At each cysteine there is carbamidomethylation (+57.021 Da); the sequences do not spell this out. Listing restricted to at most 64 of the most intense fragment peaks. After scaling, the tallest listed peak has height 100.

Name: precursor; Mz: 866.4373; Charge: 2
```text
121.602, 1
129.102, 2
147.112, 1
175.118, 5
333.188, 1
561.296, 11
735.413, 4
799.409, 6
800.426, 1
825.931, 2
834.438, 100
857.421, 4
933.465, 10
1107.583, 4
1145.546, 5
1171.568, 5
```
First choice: IGIM(ox)RPDGSIDVESAR, 90%
Mods: oxidation on M4
Theoretical neutral mass: 1730.8621 Da
Precursor error: -1.2 ppm
Matched intensity: 93%
Cleavages seen: 5 of 15
Measured neutral mass: 1730.860 Da
Marked peaks:
```text
121.602, 1 = n/a
129.102, 2 = n/a
147.112, 1 = n/a
175.118, 5 = y1
333.188, 1 = y3
561.296, 11 = y5
735.413, 4 = b7-CH4SO
799.409, 6 = b7
800.426, 1 = n/a
825.931, 2 = n/a
834.438, 100 = precursor-CH4SO^2+
857.421, 4 = precursor-H2O^2+
933.465, 10 = y9
1107.583, 4 = n/a
1145.546, 5 = y11
1171.568, 5 = b11
```

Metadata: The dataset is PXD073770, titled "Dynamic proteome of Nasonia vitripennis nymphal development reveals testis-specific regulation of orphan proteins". The sample is from Nasonia vitripennis. Digestion of the proteins employed trypsin. Recorded on Q Exactive HF.